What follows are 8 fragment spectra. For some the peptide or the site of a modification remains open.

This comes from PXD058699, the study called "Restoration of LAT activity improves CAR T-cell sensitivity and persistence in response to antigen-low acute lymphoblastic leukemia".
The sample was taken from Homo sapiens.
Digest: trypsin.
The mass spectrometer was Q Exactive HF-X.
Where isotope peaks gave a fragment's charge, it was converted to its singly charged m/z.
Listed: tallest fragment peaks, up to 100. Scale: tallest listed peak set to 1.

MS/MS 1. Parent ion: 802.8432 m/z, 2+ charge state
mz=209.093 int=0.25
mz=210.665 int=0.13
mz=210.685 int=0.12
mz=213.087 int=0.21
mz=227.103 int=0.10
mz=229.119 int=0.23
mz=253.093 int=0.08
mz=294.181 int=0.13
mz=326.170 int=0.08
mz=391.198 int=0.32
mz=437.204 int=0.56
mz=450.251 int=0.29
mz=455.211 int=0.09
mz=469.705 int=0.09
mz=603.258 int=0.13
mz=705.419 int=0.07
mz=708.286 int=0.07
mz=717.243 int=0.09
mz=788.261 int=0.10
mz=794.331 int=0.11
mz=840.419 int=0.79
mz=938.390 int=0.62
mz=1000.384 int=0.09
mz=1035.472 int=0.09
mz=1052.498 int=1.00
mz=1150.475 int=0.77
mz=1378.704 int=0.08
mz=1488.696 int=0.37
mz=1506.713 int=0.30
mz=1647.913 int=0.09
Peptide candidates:
* EPLDPDPSHS[Phospho]PSDK[Label:2H(4)]: 70%
* EPLDPDPS[Phospho]HSPSDK[Label:2H(4)]: 10%
Fragment ions for the leading candidate:
209.093  b2-H2O
213.087  int DP
227.103  b2
229.119  int LD
326.170  int PLD
437.204  b4-H2O
450.251  y4
455.211  b4
469.705  y8++
794.331  precursor-NH3++
840.419  y8-H3PO4
938.390  y8
1052.498  y10-H3PO4
1150.475  y10

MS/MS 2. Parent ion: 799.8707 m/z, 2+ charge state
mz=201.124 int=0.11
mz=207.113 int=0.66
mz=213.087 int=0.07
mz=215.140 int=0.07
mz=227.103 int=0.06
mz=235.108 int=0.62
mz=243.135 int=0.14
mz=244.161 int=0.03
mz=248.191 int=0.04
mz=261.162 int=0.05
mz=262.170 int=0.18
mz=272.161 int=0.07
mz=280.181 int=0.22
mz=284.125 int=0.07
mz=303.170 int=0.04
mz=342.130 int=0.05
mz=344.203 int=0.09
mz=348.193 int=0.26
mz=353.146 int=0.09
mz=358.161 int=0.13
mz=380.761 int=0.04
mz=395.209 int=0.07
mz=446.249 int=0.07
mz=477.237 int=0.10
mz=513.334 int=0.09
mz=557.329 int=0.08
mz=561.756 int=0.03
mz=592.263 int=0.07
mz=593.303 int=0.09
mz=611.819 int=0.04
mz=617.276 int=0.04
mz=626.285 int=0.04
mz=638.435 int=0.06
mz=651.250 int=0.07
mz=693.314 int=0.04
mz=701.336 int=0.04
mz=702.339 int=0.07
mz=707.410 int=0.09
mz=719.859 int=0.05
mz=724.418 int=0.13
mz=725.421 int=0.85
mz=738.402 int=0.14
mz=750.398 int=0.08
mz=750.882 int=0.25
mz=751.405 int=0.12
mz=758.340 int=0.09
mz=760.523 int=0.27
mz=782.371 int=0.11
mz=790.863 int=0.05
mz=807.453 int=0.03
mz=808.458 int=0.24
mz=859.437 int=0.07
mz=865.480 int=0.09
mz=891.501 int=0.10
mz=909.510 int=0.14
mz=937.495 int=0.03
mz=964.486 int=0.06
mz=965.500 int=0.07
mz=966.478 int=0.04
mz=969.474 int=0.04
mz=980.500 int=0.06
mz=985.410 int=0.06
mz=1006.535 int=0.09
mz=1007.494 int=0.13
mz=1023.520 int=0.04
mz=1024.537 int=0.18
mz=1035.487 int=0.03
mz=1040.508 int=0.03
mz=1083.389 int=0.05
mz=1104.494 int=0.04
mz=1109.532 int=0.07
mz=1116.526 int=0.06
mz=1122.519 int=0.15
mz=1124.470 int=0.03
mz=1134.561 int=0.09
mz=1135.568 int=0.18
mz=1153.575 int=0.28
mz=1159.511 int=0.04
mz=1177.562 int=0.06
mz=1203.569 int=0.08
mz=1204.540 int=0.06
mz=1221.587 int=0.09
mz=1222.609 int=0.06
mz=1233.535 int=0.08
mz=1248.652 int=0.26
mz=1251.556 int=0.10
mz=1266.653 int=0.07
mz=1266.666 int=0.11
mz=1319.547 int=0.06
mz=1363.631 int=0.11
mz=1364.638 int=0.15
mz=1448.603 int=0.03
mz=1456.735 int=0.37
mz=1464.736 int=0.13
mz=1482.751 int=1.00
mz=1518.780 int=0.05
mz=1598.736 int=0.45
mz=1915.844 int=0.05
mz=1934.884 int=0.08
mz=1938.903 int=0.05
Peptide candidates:
* SFLEDTT[Phospho]PAR[Label:13C(6)]DEK[Label:2H(4)]: 99%
Theoretical neutral mass: 1597.7270 Da | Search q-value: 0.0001
Fragment ions:
207.113  a2
215.140  int LE-CO
235.108  b2
243.135  int LE
261.162  int FL
262.170  y2-H2O
280.181  y2
348.193  b3
358.161  int LED
395.209  y3
446.249  int PAR[Label:13C(6)]D
477.237  b4
557.329  y4
561.756  y9++
592.263  b5
617.276  y10-H2O++
626.285  y10++
693.314  b6
707.410  y6-H2O
725.421  y6
750.882  precursor-H3PO4++
790.863  precursor-H2O++
808.458  y7-H3PO4
909.510  y8-H3PO4
1007.494  y8
1024.537  y9-H3PO4
1104.494  y9-H2O
1122.519  y9
1153.575  y10-H3PO4
1204.540  b10
1221.587  b11-H3PO4
1233.535  y10-H2O
1251.556  y10
1266.653  y11-H3PO4
1364.638  y11
1448.603  b12
1598.736  precursor

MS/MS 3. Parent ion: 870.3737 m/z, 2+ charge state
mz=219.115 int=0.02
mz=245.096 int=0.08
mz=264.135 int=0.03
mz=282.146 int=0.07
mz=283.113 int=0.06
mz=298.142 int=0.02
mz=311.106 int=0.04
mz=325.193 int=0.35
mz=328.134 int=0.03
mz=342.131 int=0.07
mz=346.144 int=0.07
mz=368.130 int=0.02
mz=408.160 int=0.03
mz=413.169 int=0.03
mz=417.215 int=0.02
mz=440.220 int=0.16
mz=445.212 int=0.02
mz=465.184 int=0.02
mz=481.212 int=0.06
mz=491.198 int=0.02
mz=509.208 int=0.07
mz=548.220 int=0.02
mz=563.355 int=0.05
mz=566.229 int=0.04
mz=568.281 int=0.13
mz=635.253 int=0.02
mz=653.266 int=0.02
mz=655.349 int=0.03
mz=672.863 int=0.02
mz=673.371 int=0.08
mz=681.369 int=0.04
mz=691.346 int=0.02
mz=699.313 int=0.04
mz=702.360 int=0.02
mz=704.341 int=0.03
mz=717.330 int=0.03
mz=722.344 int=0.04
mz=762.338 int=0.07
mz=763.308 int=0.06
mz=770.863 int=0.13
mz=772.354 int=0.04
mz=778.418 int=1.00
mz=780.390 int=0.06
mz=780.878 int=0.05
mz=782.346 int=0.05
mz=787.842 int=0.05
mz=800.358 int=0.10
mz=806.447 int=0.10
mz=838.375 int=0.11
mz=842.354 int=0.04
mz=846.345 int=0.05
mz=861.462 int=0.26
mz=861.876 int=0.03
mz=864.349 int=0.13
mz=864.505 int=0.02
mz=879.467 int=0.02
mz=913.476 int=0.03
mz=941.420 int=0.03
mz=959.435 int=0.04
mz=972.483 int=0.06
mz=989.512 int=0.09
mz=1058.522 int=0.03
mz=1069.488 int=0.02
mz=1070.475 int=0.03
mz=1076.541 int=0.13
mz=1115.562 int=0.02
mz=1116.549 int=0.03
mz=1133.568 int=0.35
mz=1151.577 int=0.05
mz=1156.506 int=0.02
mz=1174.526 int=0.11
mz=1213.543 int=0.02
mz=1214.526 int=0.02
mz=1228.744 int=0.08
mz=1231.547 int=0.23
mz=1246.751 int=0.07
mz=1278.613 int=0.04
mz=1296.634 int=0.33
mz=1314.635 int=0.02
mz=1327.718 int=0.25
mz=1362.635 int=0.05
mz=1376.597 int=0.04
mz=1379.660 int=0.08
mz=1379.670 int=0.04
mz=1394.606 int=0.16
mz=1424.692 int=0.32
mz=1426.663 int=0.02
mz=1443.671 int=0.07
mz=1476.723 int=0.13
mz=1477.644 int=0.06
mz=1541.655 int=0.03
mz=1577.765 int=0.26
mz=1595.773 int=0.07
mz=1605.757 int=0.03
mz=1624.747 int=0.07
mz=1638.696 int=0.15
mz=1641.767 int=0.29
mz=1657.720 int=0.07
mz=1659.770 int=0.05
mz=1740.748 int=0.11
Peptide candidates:
* TPM[Oxidation]YGSQT[Phospho]PLQDGSR[Label:13C(6)]: 99%
Theoretical neutral mass: 1738.7329 Da
Fragment ions:
245.096  int PM[Oxidation]
282.146  b3-CH4SO
283.113  int M[Oxidation]Y-CO
311.106  int M[Oxidation]Y
325.193  y3
328.134  b3-H2O
346.144  b3
368.130  int M[Oxidation]YG
408.160  int PM[Oxidation]Y
440.220  y4
445.212  b4-CH4SO
465.184  int PM[Oxidation]YG
481.212  a4
491.198  b4-H2O
509.208  b4
548.220  b5-H2O
566.229  b5
568.281  y5
635.253  b6-H2O
653.266  b6
681.369  y6
722.344  y13-H3PO4++
763.308  b7-H2O
770.863  y14-H3PO4++
778.418  y7
838.375  precursor-CH4SO++
861.462  y8-H3PO4
864.349  b8-H3PO4
941.420  y8-H2O
959.435  y8
989.512  y9-H3PO4
1069.488  y9-H2O
1070.475  y9-NH3
1076.541  y10-H3PO4
1133.568  y11-H3PO4
1156.506  y10-H2O
1174.526  y10
1213.543  y11-H2O
1214.526  y11-NH3
1231.547  y11
1296.634  y12-H3PO4
1376.597  y12-H2O
1394.606  y12
1443.671  y13-H3PO4
1477.644  y13-CH4SO
1541.655  y13
1638.696  y14

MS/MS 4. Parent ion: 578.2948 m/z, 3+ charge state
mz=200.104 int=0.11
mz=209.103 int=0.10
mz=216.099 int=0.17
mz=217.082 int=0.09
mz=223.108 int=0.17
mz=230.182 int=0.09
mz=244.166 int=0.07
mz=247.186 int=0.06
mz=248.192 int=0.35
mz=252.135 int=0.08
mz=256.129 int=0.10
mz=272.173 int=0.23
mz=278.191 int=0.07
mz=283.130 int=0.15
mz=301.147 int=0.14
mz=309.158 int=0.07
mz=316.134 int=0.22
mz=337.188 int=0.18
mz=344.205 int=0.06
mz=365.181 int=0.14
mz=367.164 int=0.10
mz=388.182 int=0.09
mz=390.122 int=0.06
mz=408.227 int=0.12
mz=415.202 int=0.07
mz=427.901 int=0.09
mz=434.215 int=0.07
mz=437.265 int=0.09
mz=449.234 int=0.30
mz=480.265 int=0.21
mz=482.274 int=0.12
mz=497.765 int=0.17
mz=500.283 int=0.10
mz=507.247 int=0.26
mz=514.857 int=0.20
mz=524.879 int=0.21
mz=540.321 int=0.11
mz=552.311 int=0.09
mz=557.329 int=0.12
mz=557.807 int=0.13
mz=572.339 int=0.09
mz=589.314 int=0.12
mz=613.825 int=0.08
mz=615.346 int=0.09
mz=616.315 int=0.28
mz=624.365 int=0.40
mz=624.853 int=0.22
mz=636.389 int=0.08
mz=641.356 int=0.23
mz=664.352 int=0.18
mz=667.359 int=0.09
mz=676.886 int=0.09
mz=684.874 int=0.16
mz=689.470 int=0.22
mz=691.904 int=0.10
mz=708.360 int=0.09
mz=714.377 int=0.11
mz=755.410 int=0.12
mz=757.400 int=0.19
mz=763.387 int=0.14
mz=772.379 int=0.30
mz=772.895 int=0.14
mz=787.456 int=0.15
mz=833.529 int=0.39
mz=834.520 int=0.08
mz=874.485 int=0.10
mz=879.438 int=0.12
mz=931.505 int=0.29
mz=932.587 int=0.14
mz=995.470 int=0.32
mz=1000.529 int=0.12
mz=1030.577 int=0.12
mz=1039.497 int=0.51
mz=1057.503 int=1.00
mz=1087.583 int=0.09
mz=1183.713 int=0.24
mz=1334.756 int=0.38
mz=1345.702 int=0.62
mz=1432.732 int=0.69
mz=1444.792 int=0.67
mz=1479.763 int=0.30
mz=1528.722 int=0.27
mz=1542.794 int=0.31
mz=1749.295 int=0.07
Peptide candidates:
* TAQSPAM[Oxidation]VGSPIR[Label:13C(6)]S[Phospho]PK[Label:2H(4)]: 98%
Theoretical neutral mass: 1731.8624 Da | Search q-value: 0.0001
Fragment ions:
230.182  y2-H2O
248.192  y2
256.129  int SPA
301.147  b3
316.134  int PAM[Oxidation]
337.188  y5-NH3++
388.182  b4
415.202  int PAM[Oxidation]V
540.321  y10-H3PO4++
589.314  y10++
616.315  y11-NH3++
624.365  y12-H3PO4++
664.352  y12-H2O++
689.470  y6-H3PO4
708.360  y13-NH3++
772.379  y14-NH3++
787.456  y6
833.529  y8-H3PO4
874.485  y7
931.505  y8
932.587  y9-H3PO4
1030.577  y9
1334.756  y13-H3PO4
1345.702  y12
1432.732  y13
1542.794  y14-H2O

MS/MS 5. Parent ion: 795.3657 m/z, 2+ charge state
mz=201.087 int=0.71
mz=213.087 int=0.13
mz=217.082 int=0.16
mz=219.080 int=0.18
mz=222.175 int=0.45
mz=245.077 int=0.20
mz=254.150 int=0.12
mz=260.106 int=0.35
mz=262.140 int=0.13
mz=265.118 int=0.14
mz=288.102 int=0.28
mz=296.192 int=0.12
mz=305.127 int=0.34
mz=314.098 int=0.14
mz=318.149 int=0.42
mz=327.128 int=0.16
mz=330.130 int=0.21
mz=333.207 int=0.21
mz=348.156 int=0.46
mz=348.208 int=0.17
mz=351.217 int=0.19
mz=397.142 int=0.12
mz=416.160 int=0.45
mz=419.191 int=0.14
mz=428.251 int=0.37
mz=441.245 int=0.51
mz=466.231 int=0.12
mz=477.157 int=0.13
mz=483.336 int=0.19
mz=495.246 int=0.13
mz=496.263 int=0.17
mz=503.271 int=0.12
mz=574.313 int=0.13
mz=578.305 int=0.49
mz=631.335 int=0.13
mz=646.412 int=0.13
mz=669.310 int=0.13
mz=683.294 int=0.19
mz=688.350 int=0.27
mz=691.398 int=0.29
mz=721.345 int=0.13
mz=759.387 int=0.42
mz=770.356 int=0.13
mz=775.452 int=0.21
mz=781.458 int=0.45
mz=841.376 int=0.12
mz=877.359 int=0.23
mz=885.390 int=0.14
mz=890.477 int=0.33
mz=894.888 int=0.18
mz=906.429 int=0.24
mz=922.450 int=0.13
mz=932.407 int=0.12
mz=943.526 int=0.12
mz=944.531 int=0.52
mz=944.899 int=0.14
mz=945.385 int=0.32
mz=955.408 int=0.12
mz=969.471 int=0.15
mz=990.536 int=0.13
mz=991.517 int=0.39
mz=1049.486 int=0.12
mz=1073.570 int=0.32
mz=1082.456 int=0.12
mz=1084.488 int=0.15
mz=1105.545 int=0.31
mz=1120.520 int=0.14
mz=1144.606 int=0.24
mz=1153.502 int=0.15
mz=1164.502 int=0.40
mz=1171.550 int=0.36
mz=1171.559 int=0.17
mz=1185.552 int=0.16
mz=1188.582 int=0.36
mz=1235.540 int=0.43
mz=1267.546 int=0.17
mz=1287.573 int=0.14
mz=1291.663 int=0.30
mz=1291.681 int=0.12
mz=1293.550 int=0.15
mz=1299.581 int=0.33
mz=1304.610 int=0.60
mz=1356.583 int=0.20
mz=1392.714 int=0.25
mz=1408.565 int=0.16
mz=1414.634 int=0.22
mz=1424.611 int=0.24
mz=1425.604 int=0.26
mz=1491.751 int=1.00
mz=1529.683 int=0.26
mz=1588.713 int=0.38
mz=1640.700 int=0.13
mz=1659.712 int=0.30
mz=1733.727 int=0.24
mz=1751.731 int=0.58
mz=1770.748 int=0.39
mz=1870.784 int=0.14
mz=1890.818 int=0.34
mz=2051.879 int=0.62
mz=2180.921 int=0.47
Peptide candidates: no confident match

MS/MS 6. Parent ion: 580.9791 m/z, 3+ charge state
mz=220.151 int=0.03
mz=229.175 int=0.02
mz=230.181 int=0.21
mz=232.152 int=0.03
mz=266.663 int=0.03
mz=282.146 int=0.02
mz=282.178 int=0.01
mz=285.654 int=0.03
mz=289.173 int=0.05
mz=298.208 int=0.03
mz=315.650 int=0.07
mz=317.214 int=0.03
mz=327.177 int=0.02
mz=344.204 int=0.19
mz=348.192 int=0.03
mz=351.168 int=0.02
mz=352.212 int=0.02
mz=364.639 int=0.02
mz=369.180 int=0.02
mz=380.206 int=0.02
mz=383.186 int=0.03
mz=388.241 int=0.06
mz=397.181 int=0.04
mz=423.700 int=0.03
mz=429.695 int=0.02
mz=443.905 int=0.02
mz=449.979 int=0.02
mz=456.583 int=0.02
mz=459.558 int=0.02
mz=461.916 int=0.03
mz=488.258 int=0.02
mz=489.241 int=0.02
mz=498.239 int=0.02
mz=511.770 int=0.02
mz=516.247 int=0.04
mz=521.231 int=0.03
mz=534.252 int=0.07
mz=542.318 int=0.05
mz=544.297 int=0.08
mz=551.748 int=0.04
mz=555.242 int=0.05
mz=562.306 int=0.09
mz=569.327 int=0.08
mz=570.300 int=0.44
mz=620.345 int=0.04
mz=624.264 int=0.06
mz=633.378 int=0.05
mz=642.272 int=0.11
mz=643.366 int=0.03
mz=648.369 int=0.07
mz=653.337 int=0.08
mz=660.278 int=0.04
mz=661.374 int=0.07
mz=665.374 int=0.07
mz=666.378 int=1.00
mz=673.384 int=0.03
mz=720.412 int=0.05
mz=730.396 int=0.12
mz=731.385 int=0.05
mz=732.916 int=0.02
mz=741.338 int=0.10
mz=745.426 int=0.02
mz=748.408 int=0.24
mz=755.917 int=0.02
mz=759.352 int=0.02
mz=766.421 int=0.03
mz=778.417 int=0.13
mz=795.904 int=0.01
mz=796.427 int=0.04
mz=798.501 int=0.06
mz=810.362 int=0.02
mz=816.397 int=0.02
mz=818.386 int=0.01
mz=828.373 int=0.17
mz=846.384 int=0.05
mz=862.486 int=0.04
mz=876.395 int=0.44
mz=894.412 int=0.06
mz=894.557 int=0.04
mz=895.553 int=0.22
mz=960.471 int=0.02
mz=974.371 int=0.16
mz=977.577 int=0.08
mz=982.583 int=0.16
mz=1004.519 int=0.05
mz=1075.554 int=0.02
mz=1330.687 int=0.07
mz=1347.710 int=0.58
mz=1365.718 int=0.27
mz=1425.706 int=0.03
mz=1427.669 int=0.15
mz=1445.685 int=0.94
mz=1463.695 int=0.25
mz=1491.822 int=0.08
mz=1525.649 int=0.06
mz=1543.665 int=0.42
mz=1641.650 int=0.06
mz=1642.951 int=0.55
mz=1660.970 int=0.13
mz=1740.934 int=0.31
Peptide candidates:
* R[Label:13C(6)]GS[Phospho]VSSVSPK[Label:2H(4)]PPSSFK[Label:2H(4)]: 95%
Theoretical neutral mass: 1739.9154 Da | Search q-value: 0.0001
Fragment ions:
220.151  b2
282.146  int PPS
289.173  b3-H3PO4
298.208  y2
317.214  int SPK[Label:2H(4)]
369.180  int PPSS
388.241  b4-H3PO4
423.700  b8++
516.247  int PPSSF
555.242  b5-H2O
562.306  b6-H3PO4
569.327  y5
642.272  b6-H2O
648.369  y6-H2O
660.278  b6
661.374  b7-H3PO4
666.378  y6
673.384  b14-H3PO4++
741.338  b7-H2O
748.408  b8-H3PO4
759.352  b7
795.904  b15++
798.501  y7
818.386  a8
828.373  b8-H2O
846.384  b8
895.553  y8
977.577  b10-H3PO4
982.583  y9
1075.554  b10
1740.934  precursor

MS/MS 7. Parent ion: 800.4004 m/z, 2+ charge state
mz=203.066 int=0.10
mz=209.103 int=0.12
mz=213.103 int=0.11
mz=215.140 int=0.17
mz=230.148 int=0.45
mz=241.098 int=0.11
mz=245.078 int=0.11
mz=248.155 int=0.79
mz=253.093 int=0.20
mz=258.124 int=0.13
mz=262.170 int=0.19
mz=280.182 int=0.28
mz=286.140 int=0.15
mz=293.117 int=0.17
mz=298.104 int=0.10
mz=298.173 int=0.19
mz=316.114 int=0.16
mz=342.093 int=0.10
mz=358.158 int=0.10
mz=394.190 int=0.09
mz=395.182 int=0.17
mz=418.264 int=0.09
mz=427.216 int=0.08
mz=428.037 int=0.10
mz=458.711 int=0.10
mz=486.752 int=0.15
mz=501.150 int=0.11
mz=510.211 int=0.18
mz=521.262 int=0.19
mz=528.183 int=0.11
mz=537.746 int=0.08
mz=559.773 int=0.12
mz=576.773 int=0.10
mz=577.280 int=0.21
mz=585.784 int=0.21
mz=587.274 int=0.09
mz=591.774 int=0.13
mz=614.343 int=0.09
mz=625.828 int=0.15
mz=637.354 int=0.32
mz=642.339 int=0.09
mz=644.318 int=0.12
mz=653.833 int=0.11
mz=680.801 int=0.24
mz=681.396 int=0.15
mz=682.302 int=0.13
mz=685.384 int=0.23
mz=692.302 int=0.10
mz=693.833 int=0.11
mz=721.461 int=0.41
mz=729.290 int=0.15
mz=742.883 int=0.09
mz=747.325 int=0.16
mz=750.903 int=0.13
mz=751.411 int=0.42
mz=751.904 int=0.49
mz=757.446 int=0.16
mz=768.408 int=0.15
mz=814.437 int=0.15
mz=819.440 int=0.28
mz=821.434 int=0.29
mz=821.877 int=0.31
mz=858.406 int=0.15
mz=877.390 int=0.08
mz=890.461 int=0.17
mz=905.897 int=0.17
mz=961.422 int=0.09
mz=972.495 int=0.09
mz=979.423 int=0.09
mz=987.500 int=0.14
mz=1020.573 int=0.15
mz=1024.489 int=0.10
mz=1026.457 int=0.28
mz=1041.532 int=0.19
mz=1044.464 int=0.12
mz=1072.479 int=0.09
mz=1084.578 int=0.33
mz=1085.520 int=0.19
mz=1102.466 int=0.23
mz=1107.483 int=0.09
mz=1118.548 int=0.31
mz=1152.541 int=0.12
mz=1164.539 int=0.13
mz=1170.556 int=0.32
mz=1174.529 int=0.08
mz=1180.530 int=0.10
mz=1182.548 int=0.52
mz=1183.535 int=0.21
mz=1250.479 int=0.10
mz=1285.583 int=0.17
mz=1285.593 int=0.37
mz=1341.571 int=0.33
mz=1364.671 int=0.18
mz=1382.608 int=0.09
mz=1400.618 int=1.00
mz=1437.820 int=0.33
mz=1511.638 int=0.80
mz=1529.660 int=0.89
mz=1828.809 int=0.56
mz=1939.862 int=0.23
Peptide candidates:
* AVDK[Label:2H(4)]PPS[Phospho]PSPIEM[Oxidation]K[Label:2H(4)]: 95%
Theoretical neutral mass: 1598.7867 Da | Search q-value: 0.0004
Fragment ions:
286.140  b3
298.173  y2
418.264  b4
427.216  y3
559.773  y10-CH4SO++
591.774  y10++
637.354  y5
751.411  precursor-H3PO4++
821.434  y7
858.406  b8-H2O
890.461  y8-H3PO4
1118.548  y10-CH4SO
1164.539  y10-H2O
1182.548  y10
1285.593  b12-NH3

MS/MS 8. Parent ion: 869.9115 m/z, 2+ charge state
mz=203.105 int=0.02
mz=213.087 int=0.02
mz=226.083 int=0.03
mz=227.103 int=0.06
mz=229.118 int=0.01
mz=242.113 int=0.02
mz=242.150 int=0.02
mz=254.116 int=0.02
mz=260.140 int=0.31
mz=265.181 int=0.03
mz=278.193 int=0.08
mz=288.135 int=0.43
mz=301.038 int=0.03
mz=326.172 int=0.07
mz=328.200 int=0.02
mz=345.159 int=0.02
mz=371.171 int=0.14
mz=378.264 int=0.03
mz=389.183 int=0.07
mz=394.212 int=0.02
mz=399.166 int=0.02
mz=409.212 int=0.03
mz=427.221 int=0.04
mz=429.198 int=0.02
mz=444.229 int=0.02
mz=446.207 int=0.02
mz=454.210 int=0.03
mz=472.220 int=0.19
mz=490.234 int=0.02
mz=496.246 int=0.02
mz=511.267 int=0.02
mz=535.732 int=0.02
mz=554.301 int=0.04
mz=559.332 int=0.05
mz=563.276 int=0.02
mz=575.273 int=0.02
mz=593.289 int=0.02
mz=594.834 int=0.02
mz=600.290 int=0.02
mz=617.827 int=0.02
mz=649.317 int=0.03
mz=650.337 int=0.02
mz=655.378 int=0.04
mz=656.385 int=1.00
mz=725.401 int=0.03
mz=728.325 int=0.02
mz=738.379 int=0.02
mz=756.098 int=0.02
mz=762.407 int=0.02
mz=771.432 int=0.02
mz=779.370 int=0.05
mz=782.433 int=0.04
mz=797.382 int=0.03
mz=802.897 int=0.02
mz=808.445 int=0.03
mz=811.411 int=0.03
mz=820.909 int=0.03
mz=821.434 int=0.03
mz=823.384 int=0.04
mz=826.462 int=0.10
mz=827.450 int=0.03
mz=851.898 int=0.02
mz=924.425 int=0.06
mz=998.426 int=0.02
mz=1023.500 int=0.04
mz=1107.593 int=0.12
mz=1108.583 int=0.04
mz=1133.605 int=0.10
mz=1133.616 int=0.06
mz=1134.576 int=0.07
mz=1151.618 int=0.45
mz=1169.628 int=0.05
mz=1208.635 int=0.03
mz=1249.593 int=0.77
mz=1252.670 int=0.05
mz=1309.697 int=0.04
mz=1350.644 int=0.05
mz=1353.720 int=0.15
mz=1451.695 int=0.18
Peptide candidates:
* TWTTPEVTS[Phospho]PPPSPR[Label:13C(6)]: 99%
Theoretical neutral mass: 1737.8070 Da | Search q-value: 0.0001
Fragment ions:
203.105  int TT
227.103  int PE
229.118  int EV
260.140  a2
278.193  y2
288.135  b2
326.172  int PEV
371.171  b3-H2O
389.183  b3
427.221  int TPEV
429.198  int TTPE
454.210  y8-NH3++
472.220  b4-H2O
490.234  b4
559.332  y5
656.385  y6
725.401  y7-H3PO4
797.382  b7-H2O
823.384  y7
826.462  y8-H3PO4
924.425  y8
1023.500  y9
1151.618  y11-H3PO4
1249.593  y11
1252.670  y12-H3PO4
1350.644  y12
1353.720  y13-H3PO4
1451.695  y13